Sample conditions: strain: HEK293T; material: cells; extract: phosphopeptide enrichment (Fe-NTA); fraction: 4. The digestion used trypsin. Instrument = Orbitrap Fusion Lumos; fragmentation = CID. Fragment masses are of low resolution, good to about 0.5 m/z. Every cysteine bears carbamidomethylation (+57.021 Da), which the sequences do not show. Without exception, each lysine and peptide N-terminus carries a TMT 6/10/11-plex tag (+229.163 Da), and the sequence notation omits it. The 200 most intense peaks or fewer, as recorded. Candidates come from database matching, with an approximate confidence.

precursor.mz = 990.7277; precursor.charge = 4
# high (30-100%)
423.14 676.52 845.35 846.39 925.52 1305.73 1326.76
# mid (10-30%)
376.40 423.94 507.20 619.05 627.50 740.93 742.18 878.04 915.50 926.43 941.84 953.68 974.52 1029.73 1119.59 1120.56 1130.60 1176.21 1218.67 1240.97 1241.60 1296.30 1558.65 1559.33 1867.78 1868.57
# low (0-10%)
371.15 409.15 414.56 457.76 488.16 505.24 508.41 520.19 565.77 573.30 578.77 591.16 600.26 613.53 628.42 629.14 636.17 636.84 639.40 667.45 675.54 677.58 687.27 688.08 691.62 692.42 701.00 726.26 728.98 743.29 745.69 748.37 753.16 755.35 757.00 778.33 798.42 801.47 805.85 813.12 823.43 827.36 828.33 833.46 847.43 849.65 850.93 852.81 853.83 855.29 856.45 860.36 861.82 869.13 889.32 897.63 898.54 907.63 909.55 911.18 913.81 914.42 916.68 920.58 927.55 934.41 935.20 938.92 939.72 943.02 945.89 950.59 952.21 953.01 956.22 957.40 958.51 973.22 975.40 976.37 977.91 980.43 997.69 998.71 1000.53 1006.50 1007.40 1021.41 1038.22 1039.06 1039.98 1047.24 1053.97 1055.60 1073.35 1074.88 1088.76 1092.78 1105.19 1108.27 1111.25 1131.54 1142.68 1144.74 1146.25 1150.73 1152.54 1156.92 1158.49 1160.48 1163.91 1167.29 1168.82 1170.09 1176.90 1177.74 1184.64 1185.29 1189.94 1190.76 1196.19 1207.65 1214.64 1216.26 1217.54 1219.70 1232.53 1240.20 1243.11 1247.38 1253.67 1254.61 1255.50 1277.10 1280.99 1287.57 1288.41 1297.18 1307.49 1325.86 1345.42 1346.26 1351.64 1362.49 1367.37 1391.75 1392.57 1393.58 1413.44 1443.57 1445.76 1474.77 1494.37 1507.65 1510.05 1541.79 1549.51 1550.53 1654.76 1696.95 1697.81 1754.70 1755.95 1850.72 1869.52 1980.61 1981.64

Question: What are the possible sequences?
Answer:
- ETINNLDTSSSDFTILQEIEEPS[Phospho]LEPENEK (0.99)

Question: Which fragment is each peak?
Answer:
376.40 y1
505.24 y2
619.05 y3
748.37 y4
845.35 y5
423.14 y5++
974.52 y6
1351.64 y9
676.52 y9++
740.93 y10++
573.30 b3
687.27 b4
801.47 b5
914.42 b6
1130.60 b8
1217.54 b9
1391.75 b11
1754.70 b14
1867.78 b15
1119.59 b18++
1176.21 b19++
1240.97 b20++
1558.65 b25++
1253.67 y9-H3PO4
1218.67 y18-H2O++
925.52 b15-H2O++
1296.30 b21-H2O++
846.39 y5 iso1
975.40 y6 iso1
1131.54 b8 iso1
1392.57 b11 iso1

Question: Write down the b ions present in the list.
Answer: b3, b4, b5, b6, b8, b9, b11, b14, b15, b18, b19, b20 and b25.

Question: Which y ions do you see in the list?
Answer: y1, y2, y3, y4, y5, y6, y9 and y10.

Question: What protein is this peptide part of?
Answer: Scaffold attachment factor B1 (SAFB, Q15424), residues 187 to 216.

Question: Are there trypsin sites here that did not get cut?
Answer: Zero missed sites.